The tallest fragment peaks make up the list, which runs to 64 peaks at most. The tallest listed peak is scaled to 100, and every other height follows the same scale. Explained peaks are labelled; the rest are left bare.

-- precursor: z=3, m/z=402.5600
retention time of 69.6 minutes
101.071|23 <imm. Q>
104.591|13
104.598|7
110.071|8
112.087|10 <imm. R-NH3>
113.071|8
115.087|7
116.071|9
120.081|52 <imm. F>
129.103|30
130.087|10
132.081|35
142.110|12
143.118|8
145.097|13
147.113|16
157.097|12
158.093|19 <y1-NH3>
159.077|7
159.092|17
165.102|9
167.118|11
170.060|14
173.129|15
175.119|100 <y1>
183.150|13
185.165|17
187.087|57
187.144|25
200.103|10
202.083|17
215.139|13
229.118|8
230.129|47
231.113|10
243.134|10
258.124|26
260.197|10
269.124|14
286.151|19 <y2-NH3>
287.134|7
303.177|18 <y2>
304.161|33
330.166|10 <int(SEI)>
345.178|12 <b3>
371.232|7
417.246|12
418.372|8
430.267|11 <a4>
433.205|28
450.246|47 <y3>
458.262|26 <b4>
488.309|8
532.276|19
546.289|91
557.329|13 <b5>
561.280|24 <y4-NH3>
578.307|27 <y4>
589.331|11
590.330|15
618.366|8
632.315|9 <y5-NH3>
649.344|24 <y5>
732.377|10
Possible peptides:
1. KSEIVAQFQR, probability 0.99
Chemical formula: C53H88N16O16 | Calculated monoisotopic mass: 1204.6564 Da | Explained intensity: 36% | Bonds covered: 7 of 9 | From protein: Small ribosomal subunit protein uS15 (rpsO, Q7WCP9) | Taxon: Bordetella bronchiseptica | Residues whose order the peaks leave open: K1-E3

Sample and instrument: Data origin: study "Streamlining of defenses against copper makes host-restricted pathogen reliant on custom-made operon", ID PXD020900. Organism of origin: Bordetella bronchiseptica. Recorded for this sample: material: cells; medium: Stainer-Scholte medium. Proteins were subjected to digestion with trypsin. Mass spectrometer used: Q Exactive.